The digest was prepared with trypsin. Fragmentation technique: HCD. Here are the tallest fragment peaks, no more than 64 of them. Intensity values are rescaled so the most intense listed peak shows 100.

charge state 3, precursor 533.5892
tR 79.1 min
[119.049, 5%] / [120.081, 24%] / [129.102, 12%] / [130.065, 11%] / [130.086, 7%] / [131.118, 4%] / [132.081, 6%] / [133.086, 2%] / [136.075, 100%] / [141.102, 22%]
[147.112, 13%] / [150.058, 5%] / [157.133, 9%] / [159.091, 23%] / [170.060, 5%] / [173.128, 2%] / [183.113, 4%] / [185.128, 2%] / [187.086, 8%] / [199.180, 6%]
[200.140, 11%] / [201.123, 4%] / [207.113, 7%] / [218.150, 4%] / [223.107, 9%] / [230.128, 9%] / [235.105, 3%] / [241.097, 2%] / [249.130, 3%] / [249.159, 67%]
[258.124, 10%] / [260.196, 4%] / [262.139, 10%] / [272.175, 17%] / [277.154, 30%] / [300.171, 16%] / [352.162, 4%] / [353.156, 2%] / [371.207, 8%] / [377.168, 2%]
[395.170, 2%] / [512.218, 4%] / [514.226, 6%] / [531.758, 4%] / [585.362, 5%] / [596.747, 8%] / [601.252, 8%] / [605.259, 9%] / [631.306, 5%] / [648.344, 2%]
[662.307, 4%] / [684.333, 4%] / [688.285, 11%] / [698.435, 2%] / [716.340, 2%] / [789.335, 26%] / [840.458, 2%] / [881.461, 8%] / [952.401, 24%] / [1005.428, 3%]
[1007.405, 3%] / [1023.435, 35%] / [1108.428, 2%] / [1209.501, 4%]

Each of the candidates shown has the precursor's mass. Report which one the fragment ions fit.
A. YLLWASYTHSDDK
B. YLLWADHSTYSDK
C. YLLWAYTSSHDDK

YLLWAYTSSHDDK, labeled C.

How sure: near certain, 99%
Ion assignments:
ion	m/z
imm(Y)	136.075
a_2	249.159
y_9	1023.435
b_2	277.154
y_7	789.335
y_8	952.401
imm(W)	159.091
internal-LW-CO	272.175
internal-LW	300.171
y_1	147.112
y_1-H2O	129.102
y_6	688.285
y_2	262.139
internal-WA	258.124
y_10++	605.259
internal-WA-CO	230.128
y_10-NH3++	596.747
y_5	601.252
internal-LWA	371.207
y_1-NH3	130.086
internal-AY-CO	207.113
y_4	514.226
y_10	1209.501
y_9++	512.218
y_9-H2O	1005.428
internal-AY	235.105
y_3	377.168
y_7++	395.170